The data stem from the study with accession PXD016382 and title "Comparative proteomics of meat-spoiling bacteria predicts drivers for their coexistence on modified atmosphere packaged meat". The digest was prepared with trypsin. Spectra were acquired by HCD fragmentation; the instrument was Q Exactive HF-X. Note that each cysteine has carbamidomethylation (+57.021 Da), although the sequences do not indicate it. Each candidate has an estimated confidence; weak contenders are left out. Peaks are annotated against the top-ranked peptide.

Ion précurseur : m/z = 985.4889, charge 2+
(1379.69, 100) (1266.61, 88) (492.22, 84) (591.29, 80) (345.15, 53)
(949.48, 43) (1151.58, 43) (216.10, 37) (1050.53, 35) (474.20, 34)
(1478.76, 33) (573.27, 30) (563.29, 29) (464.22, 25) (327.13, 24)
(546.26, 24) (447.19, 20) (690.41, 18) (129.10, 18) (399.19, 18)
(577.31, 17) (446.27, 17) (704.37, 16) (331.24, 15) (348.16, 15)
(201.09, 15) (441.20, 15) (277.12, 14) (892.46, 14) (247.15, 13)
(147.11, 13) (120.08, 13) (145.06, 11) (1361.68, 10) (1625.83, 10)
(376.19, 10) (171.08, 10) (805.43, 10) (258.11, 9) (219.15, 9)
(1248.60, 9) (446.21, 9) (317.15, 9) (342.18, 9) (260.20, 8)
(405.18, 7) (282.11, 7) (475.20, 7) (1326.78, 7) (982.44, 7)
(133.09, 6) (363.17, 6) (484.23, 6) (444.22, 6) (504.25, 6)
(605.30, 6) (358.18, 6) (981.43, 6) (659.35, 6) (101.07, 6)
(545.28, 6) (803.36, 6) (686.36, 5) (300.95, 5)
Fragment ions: 1379.69 is y13; 1266.61 is y12; 492.22 is b5; 591.29 is b6; 345.15 is b4; 949.48 is y9; 1151.58 is y11; 216.10 is b3; 1050.53 is y10; 474.20 is b5-H2O; 1478.76 is y14; 573.27 is b6-H2O; 563.29 is a6; 464.22 is a5; 327.13 is b4-H2O; 447.19 is int(SDLM); 129.10 is y1-H2O; 577.31 is y5; 446.27 is y4; 704.37 is b7; 331.24 is y3; 348.16 is int(AEF); 201.09 is int(AE); 277.12 is int(EF); 892.46 is y8; 247.15 is int(FV); 147.11 is y1; 120.08 is immonium F; 145.06 is b2; 1361.68 is y13-H2O; 1625.83 is y15; 376.19 is int(EFV); 805.43 is y7; 258.11 is int(GAE); 219.15 is int(FV-CO); 1248.60 is y12-H2O; 317.15 is a4; 260.20 is y2; 405.18 is int(GAEF); 358.18 is int(EFV-H2O); 686.36 is b7-H2O
Leading candidate: SGAEFVIDTTGSDLMDALK
Est. probability: 99%
Precursor mass error: +14.3 ppm; Bond coverage: 16 of 18; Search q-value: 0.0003; From protein: Tagatose-6-phosphate kinase (pfkB, A0A7Z8CY49); Residues: 154-172; Species: Carnobacterium divergens; Neutral mass: 1968.963 Da; Order not fixed by the main ion series: S1-G2, D13-L14